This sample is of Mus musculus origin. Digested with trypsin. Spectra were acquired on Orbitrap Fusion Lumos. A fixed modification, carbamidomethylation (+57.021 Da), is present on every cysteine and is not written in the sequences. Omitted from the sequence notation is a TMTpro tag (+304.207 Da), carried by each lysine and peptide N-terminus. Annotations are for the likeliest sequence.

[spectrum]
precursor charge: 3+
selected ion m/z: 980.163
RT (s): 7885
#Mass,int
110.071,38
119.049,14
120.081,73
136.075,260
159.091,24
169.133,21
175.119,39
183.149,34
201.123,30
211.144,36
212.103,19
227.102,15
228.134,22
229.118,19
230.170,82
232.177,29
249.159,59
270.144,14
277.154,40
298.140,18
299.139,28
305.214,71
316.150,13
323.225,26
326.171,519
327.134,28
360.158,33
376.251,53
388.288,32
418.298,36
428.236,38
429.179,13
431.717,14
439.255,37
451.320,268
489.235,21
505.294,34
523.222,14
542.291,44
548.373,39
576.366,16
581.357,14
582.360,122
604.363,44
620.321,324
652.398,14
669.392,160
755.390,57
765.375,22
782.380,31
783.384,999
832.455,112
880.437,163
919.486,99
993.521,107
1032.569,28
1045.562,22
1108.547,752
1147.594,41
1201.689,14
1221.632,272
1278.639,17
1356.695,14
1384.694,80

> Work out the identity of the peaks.
  451.320 y1
  582.360 y2
  669.392 y3
  832.455 y4
  919.486 y5
  1032.569 y6
  1147.594 y7
  1278.639 y8
  376.251 b1
  505.294 b2
  620.321 b3
  783.384 b4
  880.437 b5
  993.521 b6
  1108.547 b7
  1221.632 b8
  1384.694 b9
  765.375 b4-H2O
  755.390 a4
  1356.695 a9
  183.149 int. PI-CO
  201.123 int. LS
  211.144 int. PI
  229.118 int. ID
  249.159 int. LY-CO
  277.154 int. LY
  298.140 int. DLS-H2O
  299.139 int. YY-CO
  316.150 int. DLS
  326.171 int. PID
  327.134 int. YY
  360.158 int. LMD
  439.255 int. PIDL
  489.235 int. DYPI
  523.222 int. YLMD
  136.075 imm Y
  305.214 tag ion

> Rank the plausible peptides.
AEDYPIDLYYLMDLSYSMK
Confidence: near certain

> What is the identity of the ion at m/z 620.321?
The peak at m/z 620.321 is the ion b3, which here means the first 3 residues (AED), charge 1+.

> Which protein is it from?
Integrin beta-1 (Itgb1, P09055), residues 138 to 156.

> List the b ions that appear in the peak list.
b1, b2, b3, b4, b5, b6, b7, b8 and b9.

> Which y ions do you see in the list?
y1, y2, y3, y4, y5, y6, y7 and y8.